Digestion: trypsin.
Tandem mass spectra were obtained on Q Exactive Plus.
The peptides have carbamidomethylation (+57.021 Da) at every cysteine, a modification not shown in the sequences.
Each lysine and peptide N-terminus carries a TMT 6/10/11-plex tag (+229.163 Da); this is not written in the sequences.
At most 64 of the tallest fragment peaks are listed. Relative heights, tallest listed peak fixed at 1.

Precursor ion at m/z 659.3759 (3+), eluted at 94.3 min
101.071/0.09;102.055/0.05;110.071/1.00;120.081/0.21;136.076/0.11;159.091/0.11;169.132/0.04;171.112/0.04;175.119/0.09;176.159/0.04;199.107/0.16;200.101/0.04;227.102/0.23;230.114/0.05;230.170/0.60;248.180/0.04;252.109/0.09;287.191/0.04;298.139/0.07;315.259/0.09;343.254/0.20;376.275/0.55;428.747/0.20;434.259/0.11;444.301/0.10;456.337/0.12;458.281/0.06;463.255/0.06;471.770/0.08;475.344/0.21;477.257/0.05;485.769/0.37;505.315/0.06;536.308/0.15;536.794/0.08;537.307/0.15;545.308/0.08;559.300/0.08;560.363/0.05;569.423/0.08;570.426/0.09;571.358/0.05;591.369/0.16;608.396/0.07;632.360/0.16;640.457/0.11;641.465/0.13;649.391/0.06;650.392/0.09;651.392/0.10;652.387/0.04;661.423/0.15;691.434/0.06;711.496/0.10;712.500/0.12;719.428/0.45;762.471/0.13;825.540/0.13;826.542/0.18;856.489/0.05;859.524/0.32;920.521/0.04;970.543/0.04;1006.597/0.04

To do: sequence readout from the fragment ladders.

In neutral form, the 3+ precursor at m/z 659.3759 has a mass of 1975.106 Da.

y series from the C-terminal end, starting value H2O + H+ (19.018):
y1 376.275: +357.257 = K(+229.16)
y2 475.344: +99.069 = V
y3 661.423: +186.079 = W
y4 762.471: +101.048 = T
y5 859.524: +97.053 = P
y6 1006.597: +147.073 = F
From the last y ion up to MH+: 969.52 = an open gap

b ladder, read from the N-terminal end, beginning with a proton (1.007):
b1 343.254: +342.247 = L/I with the terminal +229.16
b2 444.301: +101.047 = T
b3 591.369: +147.068 = F
b4 719.428: +128.059 = Q
b5 856.489: +137.061 = H

Joining the ladders at b 856.489 and y 1006.597: 114.03 = N

The peptide that matches is LTFQHNFPTWVK, with a calculated mass of 1975.109 Da. Note that the steps do not separate L from I.

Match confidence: high
What each peak is:
110.071: imm(H)
230.170: intact tag
376.275: y1
719.428: b4
485.769: b6++
859.524: y5
475.344: y2
120.081: imm(F)
343.254: b1
428.747: b5++
591.369: b3
199.107: int. PT
661.423: y3
762.471: y4
159.091: imm(W)
444.301: b2
101.071: imm(Q)
252.109: int. HN
315.259: a1
559.300: b7++
691.434: a4
856.489: b5
477.257: b6-NH3++
1006.597: y6
171.112: int. PT-CO